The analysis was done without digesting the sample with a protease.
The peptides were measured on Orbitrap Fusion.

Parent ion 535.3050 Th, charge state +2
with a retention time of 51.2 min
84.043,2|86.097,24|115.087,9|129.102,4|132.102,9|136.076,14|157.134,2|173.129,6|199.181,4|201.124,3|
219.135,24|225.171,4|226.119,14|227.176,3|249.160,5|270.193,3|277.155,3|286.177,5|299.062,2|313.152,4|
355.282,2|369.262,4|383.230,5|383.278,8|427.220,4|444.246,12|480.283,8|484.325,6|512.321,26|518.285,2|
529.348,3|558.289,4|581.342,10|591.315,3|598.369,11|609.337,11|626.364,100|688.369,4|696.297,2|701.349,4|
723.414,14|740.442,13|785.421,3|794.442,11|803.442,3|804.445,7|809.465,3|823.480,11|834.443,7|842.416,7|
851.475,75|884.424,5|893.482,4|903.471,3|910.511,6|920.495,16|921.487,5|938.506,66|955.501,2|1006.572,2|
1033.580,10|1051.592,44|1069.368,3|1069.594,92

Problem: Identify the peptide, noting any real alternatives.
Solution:
- RILENPQSL (prob. 0.99)

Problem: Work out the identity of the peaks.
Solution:
| m/z | ion |
|---|---|
| 132.102 | y1 +L |
| 219.135 | y2 +S |
| 444.246 | y4 +PQ |
| 558.289 | y5 +N |
| 270.193 | b2 +RI |
| 383.278 | b3 +L |
| 512.321 | b4 +E |
| 626.364 | b5 +N |
| 723.414 | b6 +P |
| 851.475 | b7 +Q |
| 938.506 | b8 +S |
| 201.124 | y2-18 |
| 427.220 | y4-17 |
| 609.337 | b5-17 |
| 834.443 | b7-17 |
| 920.495 | b8-18 |
| 921.487 | b8-17 |
| 355.282 | a3 |
| 484.325 | a4 |
| 598.369 | a5 |
| 823.480 | a7 |
| 910.511 | a8 |
| 199.181 | internal IL-28 |
| 226.119 | internal PQ |
| 227.176 | internal IL |
| 313.152 | internal PQS |
| 84.043 | Imm-E-18 |
| 86.097 | Imm-L/I |
Further peaks fit a co-eluting peptide: YLDKAPPPGL, charge 2, m/z 535.80; its peaks: b2 277.155, y3 286.177, y4 383.230, y5 480.283, b5 591.315, b6 688.369, b7 785.421, y8 794.442